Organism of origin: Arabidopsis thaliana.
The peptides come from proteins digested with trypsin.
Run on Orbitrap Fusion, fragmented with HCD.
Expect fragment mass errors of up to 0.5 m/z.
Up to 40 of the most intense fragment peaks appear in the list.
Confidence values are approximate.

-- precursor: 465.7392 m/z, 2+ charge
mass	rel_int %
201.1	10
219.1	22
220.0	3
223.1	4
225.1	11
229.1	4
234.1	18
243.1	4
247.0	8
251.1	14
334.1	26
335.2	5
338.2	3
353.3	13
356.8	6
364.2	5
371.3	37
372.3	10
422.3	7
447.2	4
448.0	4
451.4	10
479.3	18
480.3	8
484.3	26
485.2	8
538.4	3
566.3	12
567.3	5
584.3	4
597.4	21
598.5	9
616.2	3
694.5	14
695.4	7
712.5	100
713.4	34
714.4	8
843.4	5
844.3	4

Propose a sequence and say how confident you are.
SMDILHSK
Certainty: confident, 99%
Next best: none

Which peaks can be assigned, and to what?
201.1 = b2-H2O, 219.1 = b2, 234.1 = y2, 334.1 = b3, 353.3 = y3-H2O, 356.8 = y6²⁺, 371.3 = y3, 372.3 = y3 M+1, 422.3 = y7²⁺, 447.2 = b4, 484.3 = y4, 485.2 = y4 M+1, 597.4 = y5, 598.5 = y5 M+1, 694.5 = y6-H2O, 712.5 = y6, 713.4 = y6 M+1, 843.4 = y7

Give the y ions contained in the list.
y2, y3, y4, y5, y6 and y7.